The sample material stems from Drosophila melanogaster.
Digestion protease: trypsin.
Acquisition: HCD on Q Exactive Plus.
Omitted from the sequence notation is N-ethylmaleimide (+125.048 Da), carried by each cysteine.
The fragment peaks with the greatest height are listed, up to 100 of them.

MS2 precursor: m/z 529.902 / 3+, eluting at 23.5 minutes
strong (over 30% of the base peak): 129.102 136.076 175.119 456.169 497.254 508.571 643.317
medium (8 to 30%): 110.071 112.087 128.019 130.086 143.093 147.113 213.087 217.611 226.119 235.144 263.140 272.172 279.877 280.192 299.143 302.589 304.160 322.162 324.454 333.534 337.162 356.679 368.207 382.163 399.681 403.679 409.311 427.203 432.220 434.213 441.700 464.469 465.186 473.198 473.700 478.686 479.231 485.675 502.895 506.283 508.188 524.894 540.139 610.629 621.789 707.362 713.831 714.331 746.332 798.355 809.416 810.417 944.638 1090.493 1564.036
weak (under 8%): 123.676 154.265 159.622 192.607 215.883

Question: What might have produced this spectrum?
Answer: PGAAHYSNM(+15.99)PNQER
Match confidence: high

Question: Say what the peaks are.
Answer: 110.071 imm H, 112.087 imm R-NH3, 136.076 imm Y, 175.119 y1, 217.611 b5^2, 226.119 b3, 299.143 b6^2, 304.160 y2, 322.162 y5^2, 337.162 internal GAAH, 399.681 b8^2, 432.220 y3, 434.213 b5, 473.198 b9^2, 508.571 precursor-CH4SO^3, 643.317 y5, 798.355 b8, 1090.493 y9-CH4SO

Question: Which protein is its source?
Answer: RNA helicase aquarius (salsa, Q7KSN8), residues 711 to 724.

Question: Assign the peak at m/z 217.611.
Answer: The peak at m/z 217.611 is assigned to b5^2, which represents the first 5 residues (PGAAH), charge 2+.

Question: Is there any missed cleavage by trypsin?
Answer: No missed sites.